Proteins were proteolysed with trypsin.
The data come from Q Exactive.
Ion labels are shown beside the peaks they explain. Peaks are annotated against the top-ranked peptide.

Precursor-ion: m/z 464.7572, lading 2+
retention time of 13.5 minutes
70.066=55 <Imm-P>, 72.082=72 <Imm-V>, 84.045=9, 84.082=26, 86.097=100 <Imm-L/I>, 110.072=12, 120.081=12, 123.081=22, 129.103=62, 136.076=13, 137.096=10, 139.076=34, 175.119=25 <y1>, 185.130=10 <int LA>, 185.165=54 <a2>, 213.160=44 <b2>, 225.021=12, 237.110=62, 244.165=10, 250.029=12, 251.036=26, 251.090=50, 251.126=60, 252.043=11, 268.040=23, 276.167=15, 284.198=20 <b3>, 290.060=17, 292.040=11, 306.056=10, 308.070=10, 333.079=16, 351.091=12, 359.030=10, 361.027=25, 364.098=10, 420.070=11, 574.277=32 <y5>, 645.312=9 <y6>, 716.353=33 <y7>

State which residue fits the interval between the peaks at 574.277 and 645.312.
Gap of 71.035 observed, consistent with residue mass 71.037 for alanine (A).

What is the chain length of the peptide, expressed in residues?
Peptide length = 9 residues.

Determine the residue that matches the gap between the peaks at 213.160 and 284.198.
Observed difference: 71.038. Matching residue: alanine (A). Residue mass: 71.037.

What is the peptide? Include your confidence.
VLAAPGMNR - 95%

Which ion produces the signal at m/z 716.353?
At m/z 716.353 the ion is y7, which denotes the last 7 residues (AAPGMNR), charge 1+.